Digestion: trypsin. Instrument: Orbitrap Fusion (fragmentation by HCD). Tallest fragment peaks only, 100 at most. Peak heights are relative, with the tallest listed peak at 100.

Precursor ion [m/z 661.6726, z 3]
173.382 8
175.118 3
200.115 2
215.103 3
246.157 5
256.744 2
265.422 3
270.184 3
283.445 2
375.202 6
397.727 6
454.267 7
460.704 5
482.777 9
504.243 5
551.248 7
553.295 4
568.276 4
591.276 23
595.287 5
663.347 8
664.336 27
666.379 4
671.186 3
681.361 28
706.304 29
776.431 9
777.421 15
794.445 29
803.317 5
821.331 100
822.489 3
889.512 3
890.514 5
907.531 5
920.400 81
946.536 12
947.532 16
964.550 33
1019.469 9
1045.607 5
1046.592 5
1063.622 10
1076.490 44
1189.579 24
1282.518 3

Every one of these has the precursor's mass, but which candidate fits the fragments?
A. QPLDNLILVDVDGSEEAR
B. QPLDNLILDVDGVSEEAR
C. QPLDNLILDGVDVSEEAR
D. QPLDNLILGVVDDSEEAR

Option D.

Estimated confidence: 99%
Peak assignments:
821.331: y7
920.400: y8
1076.490: y10
964.550: b9
794.445: b7
706.304: y6
681.361: b6
664.336: b6-NH3
1189.579: y11
591.276: y5
947.532: b9-NH3
777.421: b7-NH3
946.536: b9-H2O
1063.622: b10
1019.469: y9
776.431: b7-H2O
663.347: b6-H2O
551.248: b5-NH3
375.202: y3
595.287: y11++
1045.607: b10-H2O
1046.592: b10-NH3
907.531: b8
246.157: y2
460.704: y8++
504.243: y4
803.317: y7-H2O
568.276: b5
889.512: b8-H2O
270.184: internal LGV
215.103: internal VD
175.118: y1